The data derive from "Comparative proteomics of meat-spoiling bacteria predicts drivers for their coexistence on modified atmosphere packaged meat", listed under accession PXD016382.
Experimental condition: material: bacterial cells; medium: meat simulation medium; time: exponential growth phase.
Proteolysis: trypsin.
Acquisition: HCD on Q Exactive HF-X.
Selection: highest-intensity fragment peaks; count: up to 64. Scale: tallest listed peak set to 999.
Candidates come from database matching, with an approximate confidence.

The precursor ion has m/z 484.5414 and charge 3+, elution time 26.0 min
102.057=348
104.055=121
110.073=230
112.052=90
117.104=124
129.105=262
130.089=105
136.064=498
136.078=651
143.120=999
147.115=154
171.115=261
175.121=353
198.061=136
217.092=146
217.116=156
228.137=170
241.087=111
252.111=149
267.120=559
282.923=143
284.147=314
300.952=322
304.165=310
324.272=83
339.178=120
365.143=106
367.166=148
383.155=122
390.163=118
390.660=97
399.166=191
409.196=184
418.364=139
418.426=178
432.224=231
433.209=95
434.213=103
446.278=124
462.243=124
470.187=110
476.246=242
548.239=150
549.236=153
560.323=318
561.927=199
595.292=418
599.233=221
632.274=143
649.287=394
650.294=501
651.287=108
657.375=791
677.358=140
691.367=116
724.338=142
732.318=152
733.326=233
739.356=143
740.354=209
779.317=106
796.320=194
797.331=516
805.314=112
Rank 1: HNMSEEEYQER
Probability correct: 0.99
Mods: none
Chemical formula: C58H86N18O24S
Monoisotopic mass: 1450.5783 Da
Intensity explained: 24%
Cleavages seen: 9 of 10
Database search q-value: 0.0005
Species: Brochothrix thermosphacta
Neutral mass: 1450.602 Da
Stretches of unproven order: H1-N2
Ions assigned: Imm-E at 102.06, Imm-M at 104.06, Imm-H at 110.07, Imm-Y at 136.08, y1 at 175.12, b2 at 252.11, y2 at 304.17, b3-H2O at 365.14, b3 at 383.16, y3 at 432.22, b4 at 470.19, y4 at 595.29, b5 at 599.23, y5 at 724.34
Probably co-isolated: GLM[Oxidation]TDEER/2 at m/z 483.72, with b2 at 171.12, y3 at 433.21, y4 at 548.24, y5 at 649.29, y6 at 796.32